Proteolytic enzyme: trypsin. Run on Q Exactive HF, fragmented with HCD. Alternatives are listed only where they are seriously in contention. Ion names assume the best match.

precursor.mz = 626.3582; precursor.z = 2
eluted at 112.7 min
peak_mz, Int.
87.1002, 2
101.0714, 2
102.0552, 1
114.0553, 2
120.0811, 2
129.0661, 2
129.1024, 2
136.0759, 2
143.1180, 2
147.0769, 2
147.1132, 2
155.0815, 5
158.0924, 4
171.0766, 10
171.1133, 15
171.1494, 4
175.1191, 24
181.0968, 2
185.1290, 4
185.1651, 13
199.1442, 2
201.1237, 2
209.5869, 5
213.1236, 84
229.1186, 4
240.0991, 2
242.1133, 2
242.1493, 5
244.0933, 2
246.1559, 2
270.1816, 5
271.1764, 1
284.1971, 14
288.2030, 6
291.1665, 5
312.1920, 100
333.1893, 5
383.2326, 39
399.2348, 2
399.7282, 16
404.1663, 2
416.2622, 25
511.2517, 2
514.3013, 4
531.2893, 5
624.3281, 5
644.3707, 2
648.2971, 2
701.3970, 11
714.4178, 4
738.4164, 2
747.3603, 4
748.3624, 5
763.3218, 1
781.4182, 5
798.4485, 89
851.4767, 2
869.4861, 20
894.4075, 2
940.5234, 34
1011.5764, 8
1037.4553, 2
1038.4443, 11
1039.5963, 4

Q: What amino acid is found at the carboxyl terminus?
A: R (arginine).

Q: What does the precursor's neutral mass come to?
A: Taking the proton mass 1.00728 off the m/z and then multiplying by 2 gives 1250.702 Da.

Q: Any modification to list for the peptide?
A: Yes. To report: acetylation on the N-terminus.

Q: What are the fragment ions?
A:
101.0714	Imm-Q
114.0553	b1
143.1180	internal VA-28
155.0815	internal PG
158.0924	y1-17
171.1133	internal VA
171.1494	internal VV-28
175.1191	y1
185.1290	a2
199.1442	internal VV
201.1237	internal LD-28
213.1236	b2
229.1186	internal LD
242.1493	internal QL
244.0933	internal DQ
270.1816	internal VVA
271.1764	y2-17
284.1971	a3
288.2030	y2
312.1920	b3
383.2326	b4
399.2348	y3-17
399.7282	y7^2
416.2622	y3
511.2517	internal PGLDQ
531.2893	y4
644.3707	y5
701.3970	y6
781.4182	y7-17
798.4485	y7
851.4767	y8-18
869.4861	y8
940.5234	y9
1039.5963	y10

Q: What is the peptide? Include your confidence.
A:
- (+42.01)-AVVAAPGLDQLR: 99%

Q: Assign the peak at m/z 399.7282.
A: What appears at m/z 399.7282 is y7^2, namely the last 7 residues (PGLDQLR), charge 2+.

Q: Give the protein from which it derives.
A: Pyrroline-5-carboxylate reductase (PYCR3, A0ABI7VU80), residues 2 to 13.

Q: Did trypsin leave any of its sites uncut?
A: Missed cleavages: none.